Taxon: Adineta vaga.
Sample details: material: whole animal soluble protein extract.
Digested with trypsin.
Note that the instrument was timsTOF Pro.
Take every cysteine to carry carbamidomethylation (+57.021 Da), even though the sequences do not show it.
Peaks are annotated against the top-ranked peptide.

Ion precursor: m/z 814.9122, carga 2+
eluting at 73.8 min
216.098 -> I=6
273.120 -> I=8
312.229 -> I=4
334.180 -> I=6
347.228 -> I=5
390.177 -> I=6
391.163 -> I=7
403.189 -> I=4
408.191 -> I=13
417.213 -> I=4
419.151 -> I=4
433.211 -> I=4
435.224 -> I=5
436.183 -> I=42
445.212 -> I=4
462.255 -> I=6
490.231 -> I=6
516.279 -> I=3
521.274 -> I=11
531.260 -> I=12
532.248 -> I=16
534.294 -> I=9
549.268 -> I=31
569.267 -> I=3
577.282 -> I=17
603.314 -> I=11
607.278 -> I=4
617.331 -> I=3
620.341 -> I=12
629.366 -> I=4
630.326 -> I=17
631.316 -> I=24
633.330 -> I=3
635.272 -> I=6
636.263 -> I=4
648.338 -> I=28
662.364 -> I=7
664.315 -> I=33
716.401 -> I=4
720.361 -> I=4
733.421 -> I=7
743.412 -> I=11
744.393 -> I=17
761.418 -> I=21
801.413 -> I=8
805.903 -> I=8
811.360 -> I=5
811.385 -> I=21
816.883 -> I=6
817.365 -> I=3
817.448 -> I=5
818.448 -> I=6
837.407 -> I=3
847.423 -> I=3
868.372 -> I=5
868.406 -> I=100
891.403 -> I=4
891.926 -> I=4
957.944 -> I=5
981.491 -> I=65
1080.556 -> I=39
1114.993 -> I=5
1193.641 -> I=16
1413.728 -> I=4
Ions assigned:
  347.228 y3
  462.255 y4
  577.282 y5
  664.315 y6
  811.385 y7
  868.406 y8
  981.491 y9
  1080.556 y10
  1193.641 y11
  1413.728 y13
  216.098 b2
  273.120 b3
  436.183 b4
  549.268 b5
  648.338 b6
  761.418 b7
  818.448 b8
  531.260 b5-H2O
  532.248 b5-NH3
  630.326 b6-H2O
  631.316 b6-NH3
  743.412 b7-H2O
  744.393 b7-NH3
  801.413 b8-NH3
  408.191 a4
  521.274 a5
  620.341 a6
  733.421 a7
  805.903 prec-H2O^2+
  435.224 internal TGYL
Proposed peptides:
1) NTGYLVLGFSDDISK (99%)
Modified residues: none
Calculated mass: 1627.8094 Da
Intensity explained: 79%
Order not fixed by the main ion series: N1-T2, I13-K15